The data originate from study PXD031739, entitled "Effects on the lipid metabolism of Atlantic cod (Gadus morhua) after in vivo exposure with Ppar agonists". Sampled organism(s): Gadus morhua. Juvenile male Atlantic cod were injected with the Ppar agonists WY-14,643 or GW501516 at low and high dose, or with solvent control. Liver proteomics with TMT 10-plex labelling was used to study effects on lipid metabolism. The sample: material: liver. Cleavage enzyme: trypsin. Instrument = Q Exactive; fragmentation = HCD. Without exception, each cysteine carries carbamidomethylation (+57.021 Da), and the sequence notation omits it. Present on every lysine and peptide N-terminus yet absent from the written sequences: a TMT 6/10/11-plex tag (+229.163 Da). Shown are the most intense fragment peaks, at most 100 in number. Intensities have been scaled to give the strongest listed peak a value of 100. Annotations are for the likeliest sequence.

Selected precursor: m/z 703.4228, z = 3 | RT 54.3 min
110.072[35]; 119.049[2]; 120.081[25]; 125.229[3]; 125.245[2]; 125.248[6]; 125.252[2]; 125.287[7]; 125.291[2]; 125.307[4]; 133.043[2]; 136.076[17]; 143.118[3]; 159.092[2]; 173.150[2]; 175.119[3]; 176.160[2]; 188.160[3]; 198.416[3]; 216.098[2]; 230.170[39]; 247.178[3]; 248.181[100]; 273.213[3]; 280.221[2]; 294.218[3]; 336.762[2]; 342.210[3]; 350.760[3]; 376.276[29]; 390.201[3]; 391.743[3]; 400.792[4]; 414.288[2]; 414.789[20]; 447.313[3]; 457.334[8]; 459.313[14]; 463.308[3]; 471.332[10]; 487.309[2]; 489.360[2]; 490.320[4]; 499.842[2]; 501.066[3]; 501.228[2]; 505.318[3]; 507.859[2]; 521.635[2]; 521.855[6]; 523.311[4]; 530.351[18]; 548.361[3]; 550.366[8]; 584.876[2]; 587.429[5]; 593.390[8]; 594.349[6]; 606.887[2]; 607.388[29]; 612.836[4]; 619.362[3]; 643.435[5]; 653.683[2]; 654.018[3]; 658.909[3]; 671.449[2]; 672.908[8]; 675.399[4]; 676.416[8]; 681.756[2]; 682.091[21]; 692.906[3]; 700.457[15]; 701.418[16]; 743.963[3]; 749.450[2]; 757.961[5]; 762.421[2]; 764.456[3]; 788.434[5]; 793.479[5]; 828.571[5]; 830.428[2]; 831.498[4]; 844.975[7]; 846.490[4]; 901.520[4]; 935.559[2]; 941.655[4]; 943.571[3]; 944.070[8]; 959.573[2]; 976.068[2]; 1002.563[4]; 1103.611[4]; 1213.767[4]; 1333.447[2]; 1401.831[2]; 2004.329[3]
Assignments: 376.276 y1 +K, 523.311 y2 +M[+15.9949], 594.349 y3 +A, 764.456 y5 +GL, 587.429 b1 +K, 294.218 b1++, 350.760 b2++ +L, 828.571 b3 +Q, 414.789 b3++, 941.655 b4 +I, 471.332 b4++, 521.855 b5++ +T, 550.366 b6++ +G, 1213.767 b7 +N, 607.388 b7++, 672.908 b8++ +M, 1401.831 b9 +G, 701.418 b9++, 757.961 b10++ +L, 793.479 b11++ +A, 459.313 y2-CH4SO, 530.351 y3-CH4SO, 643.435 y4-CH4SO, 700.457 y5-CH4SO, 831.498 y6-CH4SO, 1002.563 y8-CH4SO, 1103.611 y9-CH4SO, 692.906 b9-NH3++, 749.450 b10-NH3++, 682.091 precursor-CH4SO+++, 230.170 cleaved tag
Shortlist:
1. KLQITGNMGLAM[+15.9949]K (prob. 0.99)
Residues the ladder does not order: none